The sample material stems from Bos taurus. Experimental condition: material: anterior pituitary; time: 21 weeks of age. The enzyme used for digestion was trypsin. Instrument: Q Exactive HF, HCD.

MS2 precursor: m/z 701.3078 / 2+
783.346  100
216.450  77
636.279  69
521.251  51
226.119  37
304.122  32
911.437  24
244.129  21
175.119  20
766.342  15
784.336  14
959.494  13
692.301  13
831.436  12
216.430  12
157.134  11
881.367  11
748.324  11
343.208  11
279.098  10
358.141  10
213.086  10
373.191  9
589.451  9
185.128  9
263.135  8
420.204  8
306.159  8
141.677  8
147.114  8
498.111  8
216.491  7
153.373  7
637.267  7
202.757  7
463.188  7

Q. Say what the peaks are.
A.
y1+: 175.119
y2+: 306.159
y3+: 420.204
y4+: 521.251
y5+: 636.279
y6+: 783.346
y7+: 911.437
b2+: 213.086
b6+: 766.342
b7+: 881.367
b3-H2O+: 358.141
b6-H2O+: 748.324
precursor-H2O++: 692.301
internal-DK: 244.129
internal-YD: 279.098

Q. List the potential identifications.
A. [Gln->pyro-Glu]-QTYDKFDTNMR [99%]

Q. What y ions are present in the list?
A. y1, y2, y3, y4, y5, y6 and y7.

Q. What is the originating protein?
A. Somatotropin (GH1, P01246), residues 166 to 176; number of other genes with the same peptide: 9.